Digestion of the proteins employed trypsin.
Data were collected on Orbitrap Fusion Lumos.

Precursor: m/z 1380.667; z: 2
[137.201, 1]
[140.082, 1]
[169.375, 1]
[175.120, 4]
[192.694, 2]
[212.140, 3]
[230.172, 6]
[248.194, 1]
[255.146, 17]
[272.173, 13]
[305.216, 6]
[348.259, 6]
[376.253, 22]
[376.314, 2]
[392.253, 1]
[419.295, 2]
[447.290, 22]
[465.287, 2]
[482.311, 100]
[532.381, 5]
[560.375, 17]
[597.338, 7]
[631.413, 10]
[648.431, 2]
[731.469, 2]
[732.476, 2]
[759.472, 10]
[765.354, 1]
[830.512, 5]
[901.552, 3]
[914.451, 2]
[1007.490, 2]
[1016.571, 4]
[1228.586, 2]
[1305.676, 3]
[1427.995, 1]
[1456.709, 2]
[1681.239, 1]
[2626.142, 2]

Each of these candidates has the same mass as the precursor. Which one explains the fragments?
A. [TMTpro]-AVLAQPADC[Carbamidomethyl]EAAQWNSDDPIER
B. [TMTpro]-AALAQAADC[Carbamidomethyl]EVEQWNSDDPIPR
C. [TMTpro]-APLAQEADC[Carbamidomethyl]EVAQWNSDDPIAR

B.

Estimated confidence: secure, 99%
Labelled peaks: 482.311 -> y4 | 376.253 -> b1 | 447.290 -> b2 | 255.146 -> y2-NH3 | 560.375 -> b3 | 272.173 -> y2 | 631.413 -> b4 | 759.472 -> b5 | 597.338 -> y5 | 305.216 -> cleaved tag | 348.259 -> a1 | 830.512 -> b6 | 532.381 -> a3 | 1016.571 -> b8 | 175.120 -> y1 | 901.552 -> b7 | 419.295 -> a2 | 465.287 -> y4-NH3